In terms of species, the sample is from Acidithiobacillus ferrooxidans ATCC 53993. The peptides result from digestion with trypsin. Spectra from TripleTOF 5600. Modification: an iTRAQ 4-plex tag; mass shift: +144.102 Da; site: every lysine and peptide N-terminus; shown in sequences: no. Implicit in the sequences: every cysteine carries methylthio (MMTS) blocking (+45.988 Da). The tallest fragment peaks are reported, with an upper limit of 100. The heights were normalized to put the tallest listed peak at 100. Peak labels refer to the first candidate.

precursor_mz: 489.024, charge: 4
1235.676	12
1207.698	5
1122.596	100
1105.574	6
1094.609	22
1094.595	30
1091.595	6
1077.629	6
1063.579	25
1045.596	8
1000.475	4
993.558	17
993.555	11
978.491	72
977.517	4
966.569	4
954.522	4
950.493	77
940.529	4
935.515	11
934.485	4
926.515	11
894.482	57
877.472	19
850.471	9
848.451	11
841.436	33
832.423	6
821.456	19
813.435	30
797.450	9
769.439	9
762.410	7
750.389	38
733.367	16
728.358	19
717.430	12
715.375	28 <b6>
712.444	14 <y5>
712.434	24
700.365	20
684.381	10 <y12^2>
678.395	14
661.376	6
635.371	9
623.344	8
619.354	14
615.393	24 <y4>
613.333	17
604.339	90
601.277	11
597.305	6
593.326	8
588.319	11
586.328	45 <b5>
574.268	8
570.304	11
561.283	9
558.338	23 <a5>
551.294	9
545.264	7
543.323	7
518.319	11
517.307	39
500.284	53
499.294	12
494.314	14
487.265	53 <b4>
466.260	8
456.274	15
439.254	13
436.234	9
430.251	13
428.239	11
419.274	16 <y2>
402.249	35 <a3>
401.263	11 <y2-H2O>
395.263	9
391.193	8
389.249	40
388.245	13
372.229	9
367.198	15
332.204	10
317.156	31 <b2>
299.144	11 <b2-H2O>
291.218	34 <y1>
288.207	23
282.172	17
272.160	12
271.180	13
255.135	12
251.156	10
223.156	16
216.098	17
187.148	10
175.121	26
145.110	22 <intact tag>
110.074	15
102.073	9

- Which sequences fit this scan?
  1. GDLGVEIGDAAVPPVQK, probability 99%

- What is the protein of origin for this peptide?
  Pyruvate kinase (pyk, A0A2W1K120), residues 243 to 259 (other genes whose proteins hold it: 1).

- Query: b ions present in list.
  b2, b4, b5 and b6.

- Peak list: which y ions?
  y1, y2, y4, y5 and y12.

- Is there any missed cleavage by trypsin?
  None.